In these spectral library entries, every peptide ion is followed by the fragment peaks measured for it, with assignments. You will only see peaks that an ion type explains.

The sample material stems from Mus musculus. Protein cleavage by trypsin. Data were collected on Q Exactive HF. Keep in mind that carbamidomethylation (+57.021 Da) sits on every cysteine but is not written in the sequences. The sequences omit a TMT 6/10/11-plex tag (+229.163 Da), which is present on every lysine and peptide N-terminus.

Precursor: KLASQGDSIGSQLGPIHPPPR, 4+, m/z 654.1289
155.0815 66 int(GP)
175.1189 211 y(1)
216.0976 73 int(SQ)
230.1700 758 cleaved tag
233.6420 87 y(4)^2+
235.1187 67 int(HP)
255.1450 83 y(2)-NH3
272.1715 155 y(2)
294.2176 61 b(1)^2+
302.1714 63 y(5)^2+
350.7589 62 b(2)^2+
352.1975 151 y(3)-NH3
369.2242 238 y(3)
386.2775 88 b(3)^2+
429.7936 69 b(4)^2+
449.2503 174 y(4)-NH3
466.2769 999 y(4)
493.8230 107 b(5)^2+
522.3343 75 b(6)^2+
579.8472 833 b(7)^2+
587.4278 113 b(1)
603.3356 140 y(5)
614.3580 240 b(8)-H2O^2+
623.3633 670 b(8)^2+
670.9004 73 b(9)-H2O^2+
679.9055 167 b(9)^2+
708.4158 244 b(10)^2+
742.9266 133 b(11)-H2O^2+
751.9324 129 b(11)^2+
806.9554 79 b(12)-H2O^2+
813.4724 167 y(7)
815.9613 69 b(12)^2+
870.4936 231 y(8)
983.5769 83 y(9)
1158.6875 68 b(7)
Conf.: 99%

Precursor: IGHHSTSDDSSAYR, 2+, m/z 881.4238
175.1191 417 y(1)
225.0983 62 int(HS)
230.1703 999 cleaved tag
321.1561 105 y(2)-NH3
343.2540 234 b(1)
400.2751 99 b(2)
509.3399 323 a(3)
537.3342 293 b(3)
565.2740 87 y(5)-H2O
583.2831 605 y(5)
680.2998 79 y(6)-H2O
698.3110 305 y(6)
1088.4498 99 y(10)
1225.5049 84 y(11)
Conf.: 99%

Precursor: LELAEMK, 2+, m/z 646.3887
201.0871 19 int(AE)
215.1391 21 int(EL-CO)
230.1702 999 cleaved tag
243.1341 22 int(EL)
314.1707 20 int(ELA)
315.2593 176 a(1)
343.2541 216 b(1)
376.2756 300 y(1)
444.3017 98 a(2)
472.2968 358 b(2)
507.3163 160 y(2)
557.3865 60 a(3)
585.3810 195 b(3)
618.3488 41 y(3)-H2O
628.4236 20 a(4)
636.3587 74 y(3)
656.4182 152 b(4)
707.3958 116 y(4)
757.4655 55 a(5)
785.4604 157 b(5)
820.4799 74 y(5)
916.5026 38 b(6)
931.5122 17 y(6)-H2O
949.5230 54 y(6)
Conf.: 99%

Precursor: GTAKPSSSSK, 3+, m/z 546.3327
230.1702 999 cleaved tag
259.1969 38 a(1)
287.1915 184 b(1)
360.2440 48 a(2)
376.2758 124 y(1)
388.2392 116 b(2)
408.7702 48 b(4)^2+
431.2809 59 a(3)
459.2761 138 b(3)
463.3073 64 y(2)
550.3406 46 y(3)
637.3713 51 y(4)
724.4030 44 y(5)
821.4568 299 y(6)
Conf.: 99%